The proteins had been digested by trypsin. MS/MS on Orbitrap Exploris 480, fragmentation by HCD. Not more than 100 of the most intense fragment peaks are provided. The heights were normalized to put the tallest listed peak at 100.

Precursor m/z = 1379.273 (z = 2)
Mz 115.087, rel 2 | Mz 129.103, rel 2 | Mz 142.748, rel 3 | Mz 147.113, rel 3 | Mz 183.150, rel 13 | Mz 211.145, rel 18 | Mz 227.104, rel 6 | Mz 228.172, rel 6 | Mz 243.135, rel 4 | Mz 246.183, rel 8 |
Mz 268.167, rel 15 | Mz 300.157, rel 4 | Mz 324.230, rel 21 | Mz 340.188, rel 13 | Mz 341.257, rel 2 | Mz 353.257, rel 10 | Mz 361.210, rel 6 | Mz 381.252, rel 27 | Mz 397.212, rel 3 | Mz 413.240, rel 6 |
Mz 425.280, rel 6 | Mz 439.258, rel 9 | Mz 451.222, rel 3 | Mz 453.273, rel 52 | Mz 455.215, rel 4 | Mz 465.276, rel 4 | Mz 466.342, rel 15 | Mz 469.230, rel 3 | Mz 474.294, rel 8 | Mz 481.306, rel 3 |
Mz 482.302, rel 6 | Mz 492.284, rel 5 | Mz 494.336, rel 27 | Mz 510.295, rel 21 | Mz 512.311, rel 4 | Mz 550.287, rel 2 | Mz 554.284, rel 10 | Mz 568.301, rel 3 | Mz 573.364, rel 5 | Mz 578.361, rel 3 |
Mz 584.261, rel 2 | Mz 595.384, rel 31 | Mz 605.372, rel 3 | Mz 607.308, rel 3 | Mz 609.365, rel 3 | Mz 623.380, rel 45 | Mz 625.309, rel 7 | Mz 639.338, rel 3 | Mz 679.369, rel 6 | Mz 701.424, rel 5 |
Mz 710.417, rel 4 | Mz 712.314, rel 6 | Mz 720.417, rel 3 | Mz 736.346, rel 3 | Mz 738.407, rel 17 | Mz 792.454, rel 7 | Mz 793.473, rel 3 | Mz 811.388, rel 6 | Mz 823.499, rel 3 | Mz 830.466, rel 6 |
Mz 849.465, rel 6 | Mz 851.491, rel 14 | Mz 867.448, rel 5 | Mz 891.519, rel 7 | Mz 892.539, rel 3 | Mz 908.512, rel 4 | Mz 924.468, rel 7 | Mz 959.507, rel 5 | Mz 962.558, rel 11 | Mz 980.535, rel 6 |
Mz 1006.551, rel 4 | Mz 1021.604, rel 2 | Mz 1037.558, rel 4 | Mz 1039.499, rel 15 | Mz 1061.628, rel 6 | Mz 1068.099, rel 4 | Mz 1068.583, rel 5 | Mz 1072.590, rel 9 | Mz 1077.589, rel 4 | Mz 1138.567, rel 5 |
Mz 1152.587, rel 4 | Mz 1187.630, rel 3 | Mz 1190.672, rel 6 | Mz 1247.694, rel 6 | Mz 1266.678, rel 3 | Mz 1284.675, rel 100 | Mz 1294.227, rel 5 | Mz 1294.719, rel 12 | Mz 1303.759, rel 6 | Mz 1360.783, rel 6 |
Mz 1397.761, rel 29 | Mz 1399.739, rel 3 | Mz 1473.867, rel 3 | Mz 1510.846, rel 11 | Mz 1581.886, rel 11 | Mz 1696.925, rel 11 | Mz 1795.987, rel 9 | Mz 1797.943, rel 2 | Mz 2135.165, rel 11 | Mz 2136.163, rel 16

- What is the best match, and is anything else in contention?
  GLPLLEPEIVDALLPDLEEQVLDVK
Confidence: high

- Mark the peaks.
  147.113 y1, 246.183 y2, 361.210 y3, 474.294 y4, 573.364 y5, 701.424 y6, 830.466 y7, 959.507 y8, 1072.590 y9, 1187.630 y10, 1284.675 y11, 1397.761 y12, 1510.846 y13, 1581.886 y14, 1696.925 y15, 1795.987 y16, 2135.165 y19, 1294.227 y23 2+, 268.167 b3, 381.252 b4, 494.336 b5, 623.380 b6, 849.465 b8, 962.558 b9, 1061.628 b10, 1247.694 b12, 1360.783 b13, 1473.867 b14, 129.103 y1-H2O, 228.172 y2-H2O, 1266.678 y11-H2O, 605.372 b6-H2O, 353.257 a4, 466.342 a5, 595.384 a6, 183.150 internal-LP-CO, 211.145 internal-LP, 227.104 internal-EP, 243.135 internal-LE, 300.157 internal-DAL, 324.230 internal-LPL, 340.188 internal-LEP, 413.240 internal-DALL, 439.258 internal-PEIV, 453.273 internal-PLLE, 455.215 internal-PDLE, 469.230 internal-LEPE, 554.284 internal-PEIVD, 584.261 internal-PDLEE, 679.369 internal-PLLEPE, 712.314 internal-PDLEEQ, 1294.719 y23 2+ 13C, 2136.163 y19 13C

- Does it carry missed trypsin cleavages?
  None present.